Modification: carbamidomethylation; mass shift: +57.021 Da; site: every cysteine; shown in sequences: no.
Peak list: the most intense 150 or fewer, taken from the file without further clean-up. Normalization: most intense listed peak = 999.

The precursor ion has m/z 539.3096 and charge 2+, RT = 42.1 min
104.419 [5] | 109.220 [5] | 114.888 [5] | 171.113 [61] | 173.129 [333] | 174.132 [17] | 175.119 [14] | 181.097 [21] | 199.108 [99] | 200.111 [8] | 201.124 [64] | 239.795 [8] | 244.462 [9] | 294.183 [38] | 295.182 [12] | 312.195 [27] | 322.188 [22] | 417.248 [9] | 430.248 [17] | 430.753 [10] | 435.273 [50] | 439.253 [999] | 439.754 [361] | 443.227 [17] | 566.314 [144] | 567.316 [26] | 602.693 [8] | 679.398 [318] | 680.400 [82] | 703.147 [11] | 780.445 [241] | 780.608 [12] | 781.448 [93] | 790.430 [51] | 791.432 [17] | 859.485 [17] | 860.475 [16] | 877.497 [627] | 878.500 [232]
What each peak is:
171.113: internal PT-CO
173.129: a2
174.132: a2 iso1
175.119: y1
181.097: internal PT-H2O
199.108: internal PT
200.111: internal PT iso1
201.124: b2
294.183: internal IPT-H2O
312.195: internal IPT
322.188: y2
430.248: y7-H2O++
430.753: y7-H2O++ iso1
435.273: y3
439.253: y7++
439.754: y7++ iso1
566.314: y4
567.316: y4 iso1
679.398: y5
680.400: y5 iso1
780.445: y6
781.448: y6 iso1
859.485: y7-H2O
860.475: y7-NH3
877.497: y7
878.500: y7 iso1
Ranking:
1. SIPTLMLFR, probability 0.99
Modified residues: none
Molecular formula: C50H84N12O12S
Monoisotopic mass: 1076.6052 Da
Precursor error: -0.5 ppm
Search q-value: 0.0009
Protein match: Thioredoxin (trxA2, A0A0D8FT52)
Protein positions: 75-83
Organism: Ferrimicrobium acidiphilum
Measured neutral mass: 1076.605 Da

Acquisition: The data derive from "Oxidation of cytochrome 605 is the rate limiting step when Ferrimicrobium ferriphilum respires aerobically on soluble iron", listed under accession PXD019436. The specimen is from Ferrimicrobium acidiphilum DSM 19497. Experimental condition: strain: DSM 19497; material: cells. The proteins underwent trypsin digestion. Which instrument and fragmentation? Orbitrap Fusion and HCD.